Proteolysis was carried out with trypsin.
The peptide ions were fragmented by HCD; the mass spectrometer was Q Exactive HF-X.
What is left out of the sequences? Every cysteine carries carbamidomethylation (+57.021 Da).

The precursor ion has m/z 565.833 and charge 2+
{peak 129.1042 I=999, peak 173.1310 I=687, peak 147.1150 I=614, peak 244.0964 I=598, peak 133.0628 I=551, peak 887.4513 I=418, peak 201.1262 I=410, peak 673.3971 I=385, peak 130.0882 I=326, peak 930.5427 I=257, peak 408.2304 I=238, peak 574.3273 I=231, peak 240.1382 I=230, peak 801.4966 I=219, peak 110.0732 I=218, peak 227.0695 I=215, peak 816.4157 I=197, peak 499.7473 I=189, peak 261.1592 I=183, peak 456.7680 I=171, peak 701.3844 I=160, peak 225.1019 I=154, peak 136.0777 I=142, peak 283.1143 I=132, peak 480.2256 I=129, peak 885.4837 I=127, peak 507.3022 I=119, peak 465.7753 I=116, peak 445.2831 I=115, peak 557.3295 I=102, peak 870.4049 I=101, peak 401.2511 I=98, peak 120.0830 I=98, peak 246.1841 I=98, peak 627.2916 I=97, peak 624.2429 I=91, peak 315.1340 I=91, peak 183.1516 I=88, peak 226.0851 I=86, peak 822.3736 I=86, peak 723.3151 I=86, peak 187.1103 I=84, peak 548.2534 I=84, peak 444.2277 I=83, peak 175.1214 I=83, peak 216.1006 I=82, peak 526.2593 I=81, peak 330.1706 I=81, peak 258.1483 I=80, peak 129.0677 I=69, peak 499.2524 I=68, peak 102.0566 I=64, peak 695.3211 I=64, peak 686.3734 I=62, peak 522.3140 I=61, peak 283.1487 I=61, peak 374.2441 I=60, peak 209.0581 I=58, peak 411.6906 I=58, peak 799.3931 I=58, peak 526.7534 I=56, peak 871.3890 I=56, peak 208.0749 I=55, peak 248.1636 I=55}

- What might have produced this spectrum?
  SLEKVEAGAVK (0.99)

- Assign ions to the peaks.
  imm. E (102.0566), y1-H2O+ (129.1042), y1-NH3+ (130.0882), y1+ (147.1150), a2+ (173.1310), b2+ (201.1262), y2+ (246.1841), b3+ (330.1706), y4+ (374.2441), y8++ (401.2511), y5+ (445.2831), y9-H2O++ (456.7680), y9++ (465.7753), y10++ (522.3140), b5+ (557.3295), y6+ (574.3273), y7+ (673.3971), b6+ (686.3734), y8+ (801.4966), b9+ (885.4837), y9+ (930.5427)

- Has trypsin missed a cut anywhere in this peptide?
  1, located after K4.

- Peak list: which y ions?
  y1, y2, y4, y5, y6, y7, y8, y9 and y10.

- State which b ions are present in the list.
  b2, b3, b5, b6 and b9.

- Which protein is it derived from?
  Septation ring formation regulator EzrA (CNY62_09255, A0A291KI27, Brochothrix thermosphacta), residues 559 to 569; number of other genes with the same peptide: 1.